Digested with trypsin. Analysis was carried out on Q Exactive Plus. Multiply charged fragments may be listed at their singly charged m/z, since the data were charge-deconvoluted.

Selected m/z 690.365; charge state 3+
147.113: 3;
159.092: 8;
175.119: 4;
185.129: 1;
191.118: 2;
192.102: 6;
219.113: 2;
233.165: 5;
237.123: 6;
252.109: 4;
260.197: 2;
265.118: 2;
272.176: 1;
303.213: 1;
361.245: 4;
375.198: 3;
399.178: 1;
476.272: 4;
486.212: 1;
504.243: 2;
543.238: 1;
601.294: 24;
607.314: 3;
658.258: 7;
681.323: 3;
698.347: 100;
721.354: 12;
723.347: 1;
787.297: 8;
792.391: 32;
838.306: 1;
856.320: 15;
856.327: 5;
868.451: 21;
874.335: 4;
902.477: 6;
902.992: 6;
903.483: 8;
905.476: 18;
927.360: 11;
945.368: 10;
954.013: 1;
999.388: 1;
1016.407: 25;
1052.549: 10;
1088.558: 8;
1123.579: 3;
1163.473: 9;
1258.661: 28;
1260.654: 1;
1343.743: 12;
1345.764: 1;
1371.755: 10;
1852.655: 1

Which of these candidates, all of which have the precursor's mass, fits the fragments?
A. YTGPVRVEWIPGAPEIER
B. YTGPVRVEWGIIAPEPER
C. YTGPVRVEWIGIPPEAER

C.

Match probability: 0.99
Identified fragments: 175.119 y1 | 375.198 y3 | 504.243 y4 | 601.294 y5 | 698.347 y6 | 868.451 y8 | 902.992 y16 2+ | 265.118 b2 | 902.477 b8 | 1088.558 b9 | 1258.661 b11 | 1371.755 b12 | 681.323 y6-NH3 | 237.123 a2 | 1343.743 a12 | 159.092 imm. W